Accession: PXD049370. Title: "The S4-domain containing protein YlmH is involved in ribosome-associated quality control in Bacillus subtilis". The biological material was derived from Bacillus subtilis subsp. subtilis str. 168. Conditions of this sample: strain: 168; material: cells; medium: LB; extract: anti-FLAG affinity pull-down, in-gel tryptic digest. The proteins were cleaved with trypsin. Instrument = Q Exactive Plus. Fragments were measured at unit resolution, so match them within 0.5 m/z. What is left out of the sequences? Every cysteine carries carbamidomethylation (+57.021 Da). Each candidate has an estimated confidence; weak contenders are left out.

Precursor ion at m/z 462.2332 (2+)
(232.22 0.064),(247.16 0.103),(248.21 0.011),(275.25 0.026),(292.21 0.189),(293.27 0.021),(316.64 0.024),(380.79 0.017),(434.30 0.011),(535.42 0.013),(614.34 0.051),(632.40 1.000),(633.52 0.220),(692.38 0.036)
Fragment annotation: 232.22 is y2 +GR; 434.30 is y4 +SN[+0.9840]; 632.40 is y6 +PT; 316.64 is y6 2+; 292.21 is b2 +YK; 692.38 is b6; 614.34 is y6-H2O; 275.25 is b2-NH3; 633.52 is y6 isotope
Peptide: YKPTSN[+0.9840]GR
Chance of being right: 98%
Alternative assignments: none
PTMs: deamidation on N6
Chemical formula: C39H62N12O14
Monoisotopic mass: 922.4508 Da
Intensity explained: 91%
Backbone bonds with an ion: 3 of 7
Neutral mass: 922.452 Da
Residues the ladder does not order: Y1-K2, P3-T4, S5-N6, G7-R8